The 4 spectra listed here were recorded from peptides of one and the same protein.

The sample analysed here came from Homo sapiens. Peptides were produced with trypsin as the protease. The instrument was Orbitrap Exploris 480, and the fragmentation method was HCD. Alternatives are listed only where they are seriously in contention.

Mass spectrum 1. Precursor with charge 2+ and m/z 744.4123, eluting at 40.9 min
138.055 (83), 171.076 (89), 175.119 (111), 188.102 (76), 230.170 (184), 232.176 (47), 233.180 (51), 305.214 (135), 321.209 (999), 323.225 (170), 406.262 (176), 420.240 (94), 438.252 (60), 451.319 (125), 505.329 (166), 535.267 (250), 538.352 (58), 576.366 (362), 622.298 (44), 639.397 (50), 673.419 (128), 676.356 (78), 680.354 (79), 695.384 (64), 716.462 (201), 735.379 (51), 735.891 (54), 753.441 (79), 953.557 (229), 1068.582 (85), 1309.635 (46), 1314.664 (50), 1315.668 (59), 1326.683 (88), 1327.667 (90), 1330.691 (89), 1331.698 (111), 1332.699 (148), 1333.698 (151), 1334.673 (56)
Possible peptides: {"[TMTpro]-DN[Deamidated]SINTSK[TMTpro]": "99%"}
Ions assigned:
intact tag	305.21
b1	420.24
y1	451.32
b2	535.27
y2	538.35
b3	622.30
y3	639.40
b4	735.38
p-17(2+)	735.89
y4	753.44
y6	953.56
y7	1068.58

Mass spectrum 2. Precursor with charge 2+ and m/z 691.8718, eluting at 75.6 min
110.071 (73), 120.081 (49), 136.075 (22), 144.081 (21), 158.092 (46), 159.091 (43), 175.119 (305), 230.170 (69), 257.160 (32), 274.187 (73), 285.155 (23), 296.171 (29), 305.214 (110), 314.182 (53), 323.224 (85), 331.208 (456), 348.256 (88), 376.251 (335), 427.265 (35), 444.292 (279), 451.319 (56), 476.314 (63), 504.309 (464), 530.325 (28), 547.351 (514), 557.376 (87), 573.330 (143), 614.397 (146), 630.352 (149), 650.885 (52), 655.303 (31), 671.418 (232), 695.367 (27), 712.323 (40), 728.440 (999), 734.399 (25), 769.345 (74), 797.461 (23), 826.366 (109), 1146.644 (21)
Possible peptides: {"[TMTpro]-AQC[Trioxidation]GGGLLGVR": "90%"}
Ions assigned:
y1-17	158.09
y1	175.12
y2-17	257.16
y2	274.19
GGGL internal	285.16
intact tag	305.21
y3-17	314.18
y3	331.21
a1	348.26
b1	376.25
y4-17	427.27
y4	444.29
a2	476.31
b2	504.31
y5	557.38
y6	614.40
b3	655.30
y7	671.42
b4	712.32
y8	728.44
b5	769.35
b6	826.37

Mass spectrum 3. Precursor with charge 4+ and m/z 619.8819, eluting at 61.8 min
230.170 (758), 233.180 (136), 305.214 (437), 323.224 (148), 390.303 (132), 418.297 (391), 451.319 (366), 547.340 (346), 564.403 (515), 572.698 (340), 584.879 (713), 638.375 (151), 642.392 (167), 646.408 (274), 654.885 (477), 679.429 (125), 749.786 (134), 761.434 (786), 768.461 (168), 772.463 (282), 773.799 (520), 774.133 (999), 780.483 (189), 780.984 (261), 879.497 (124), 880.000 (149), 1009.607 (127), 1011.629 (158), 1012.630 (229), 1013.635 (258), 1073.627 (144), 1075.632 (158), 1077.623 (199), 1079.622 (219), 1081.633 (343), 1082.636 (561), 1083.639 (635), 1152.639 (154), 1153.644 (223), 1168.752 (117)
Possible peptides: {"[TMTpro]-IEVDK[TMTpro]N[Deamidated]GK[TMTpro]DLK[TMTpro]": "99%"}
Ions assigned:
intact tag	305.21
a1	390.30
b1	418.30
y1	451.32
b2	547.34
y2	564.40
y7(3+)	572.70
y5(2+)	584.88
b9(3+)	638.38
y6(2+)	642.39
b3	646.41
b6(2+)	654.89
y3	679.43
b4	761.43
y5	1168.75

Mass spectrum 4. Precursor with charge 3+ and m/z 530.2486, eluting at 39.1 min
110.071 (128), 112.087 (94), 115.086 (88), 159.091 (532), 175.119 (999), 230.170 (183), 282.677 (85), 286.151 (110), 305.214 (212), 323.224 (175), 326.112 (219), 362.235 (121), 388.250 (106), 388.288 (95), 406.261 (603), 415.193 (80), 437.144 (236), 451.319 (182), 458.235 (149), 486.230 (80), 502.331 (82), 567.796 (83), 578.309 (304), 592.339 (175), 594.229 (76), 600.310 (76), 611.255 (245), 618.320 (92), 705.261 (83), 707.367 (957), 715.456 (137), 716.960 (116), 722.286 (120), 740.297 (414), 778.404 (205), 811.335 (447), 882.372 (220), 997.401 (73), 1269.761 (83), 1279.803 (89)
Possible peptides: {"[TMTpro]-TWDAAEREC[Trioxidation]R": "90%"}
Ions assigned:
imm(R-17)	112.09
imm(W)	159.09
y1	175.12
ER internal	286.15
intact tag	305.21
y2	326.11
b1	406.26
ERE internal	415.19
y3-18	437.14
AERE internal	486.23
b7(2+)	567.80
b2	592.34
y4-17	594.23
y4	611.26
b3	707.37
y5-18	722.29
y5	740.30
b4	778.40
y6	811.34
y7	882.37
y8	997.40

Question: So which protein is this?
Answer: Versican core protein (VCAN, P13611).